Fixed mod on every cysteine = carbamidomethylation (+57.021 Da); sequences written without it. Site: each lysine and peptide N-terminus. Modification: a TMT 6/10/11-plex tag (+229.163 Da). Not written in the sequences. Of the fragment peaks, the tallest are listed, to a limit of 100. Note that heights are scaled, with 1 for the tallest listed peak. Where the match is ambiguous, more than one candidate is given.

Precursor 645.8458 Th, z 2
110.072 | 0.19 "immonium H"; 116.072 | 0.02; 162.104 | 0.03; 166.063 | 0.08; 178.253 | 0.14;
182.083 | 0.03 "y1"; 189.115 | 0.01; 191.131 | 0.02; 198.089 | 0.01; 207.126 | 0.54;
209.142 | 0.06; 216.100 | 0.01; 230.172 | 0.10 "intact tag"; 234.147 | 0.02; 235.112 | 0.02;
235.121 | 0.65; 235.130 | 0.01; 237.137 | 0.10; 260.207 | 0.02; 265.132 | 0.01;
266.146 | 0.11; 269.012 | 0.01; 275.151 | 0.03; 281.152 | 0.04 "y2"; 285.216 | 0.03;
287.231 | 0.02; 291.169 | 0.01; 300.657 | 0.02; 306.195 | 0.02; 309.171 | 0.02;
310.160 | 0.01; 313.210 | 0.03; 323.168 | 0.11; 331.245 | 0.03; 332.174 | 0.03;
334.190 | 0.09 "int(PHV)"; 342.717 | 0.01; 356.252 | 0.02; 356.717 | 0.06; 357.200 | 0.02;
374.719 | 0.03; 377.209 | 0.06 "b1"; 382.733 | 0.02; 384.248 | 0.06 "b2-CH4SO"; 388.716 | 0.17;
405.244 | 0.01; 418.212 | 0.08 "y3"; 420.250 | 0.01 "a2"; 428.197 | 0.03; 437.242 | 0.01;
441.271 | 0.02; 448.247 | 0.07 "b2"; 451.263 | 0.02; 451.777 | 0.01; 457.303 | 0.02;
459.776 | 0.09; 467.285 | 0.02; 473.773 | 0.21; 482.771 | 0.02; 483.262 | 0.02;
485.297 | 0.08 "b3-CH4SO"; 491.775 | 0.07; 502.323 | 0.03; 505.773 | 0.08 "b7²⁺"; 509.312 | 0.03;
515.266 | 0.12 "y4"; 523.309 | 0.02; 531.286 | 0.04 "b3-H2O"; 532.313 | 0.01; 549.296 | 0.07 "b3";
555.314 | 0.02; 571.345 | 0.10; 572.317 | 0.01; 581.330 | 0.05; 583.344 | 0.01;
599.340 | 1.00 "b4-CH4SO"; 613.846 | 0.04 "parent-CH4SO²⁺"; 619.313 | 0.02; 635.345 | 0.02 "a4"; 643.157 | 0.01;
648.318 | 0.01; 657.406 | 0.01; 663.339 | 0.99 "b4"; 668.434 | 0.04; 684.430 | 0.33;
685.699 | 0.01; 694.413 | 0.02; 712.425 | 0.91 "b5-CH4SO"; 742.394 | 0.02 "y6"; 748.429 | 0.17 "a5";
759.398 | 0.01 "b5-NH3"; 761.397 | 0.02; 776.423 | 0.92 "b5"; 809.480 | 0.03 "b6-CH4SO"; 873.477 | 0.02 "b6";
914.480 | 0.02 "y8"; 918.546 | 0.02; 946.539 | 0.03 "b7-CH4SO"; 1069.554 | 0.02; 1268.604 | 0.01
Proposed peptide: M(ox)ATNLPHVY (99%)
PTMs: oxidation on M1
Theoretical neutral mass: 1289.6641 Da
Mass error: +10.0 ppm
Matched intensity: 57%
Backbone bonds with an ion: 8 of 8
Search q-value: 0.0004
Precursor neutral mass: 1289.677 Da
Cleavage: one end was not made by the enzyme

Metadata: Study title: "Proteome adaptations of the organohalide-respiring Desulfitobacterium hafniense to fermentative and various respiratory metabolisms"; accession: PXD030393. Sample: Desulfitobacterium hafniense DCB-2. Digest: trypsin. The instrument in this experiment was Orbitrap Fusion Lumos; ions were fragmented by HCD.